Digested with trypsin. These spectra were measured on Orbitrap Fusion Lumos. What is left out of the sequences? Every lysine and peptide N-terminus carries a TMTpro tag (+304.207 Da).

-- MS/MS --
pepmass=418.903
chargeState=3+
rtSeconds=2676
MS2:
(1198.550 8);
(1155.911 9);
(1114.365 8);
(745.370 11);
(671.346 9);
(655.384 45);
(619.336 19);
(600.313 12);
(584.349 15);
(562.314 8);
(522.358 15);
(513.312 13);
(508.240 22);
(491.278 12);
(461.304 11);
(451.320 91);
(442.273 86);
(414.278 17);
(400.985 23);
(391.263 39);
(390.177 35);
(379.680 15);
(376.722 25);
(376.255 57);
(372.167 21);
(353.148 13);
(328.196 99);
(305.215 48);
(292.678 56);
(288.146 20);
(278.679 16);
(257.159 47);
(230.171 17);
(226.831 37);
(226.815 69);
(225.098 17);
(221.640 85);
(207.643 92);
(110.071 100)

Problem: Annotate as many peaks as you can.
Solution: 110.071 (H immonium), 328.196 (b4++), 442.273 (b1), 221.640 (b1++), 292.678 (b3++), 305.215 (whole tag), 257.159 (b2++), 655.384 (b4), 390.177 (y3), 376.722 (b5++), 372.167 (y3-H2O), 414.278 (a1), 225.098 (int(HS)), 584.349 (b3), 513.312 (b2), 600.313 (y5), 671.346 (y6)

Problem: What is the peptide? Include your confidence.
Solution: HAAAPLHSF
P(correct): 0.99

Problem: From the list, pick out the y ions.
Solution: y3, y5 and y6.

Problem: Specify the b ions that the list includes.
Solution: b1, b2, b3, b4 and b5.

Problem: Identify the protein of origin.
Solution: Thiol:disulfide interchange protein dsbA (dsbA, Q6MLA8), residues 250 to 258.

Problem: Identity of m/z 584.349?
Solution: m/z 584.349 = b3; the first 3 residues (HAA), charge 1+.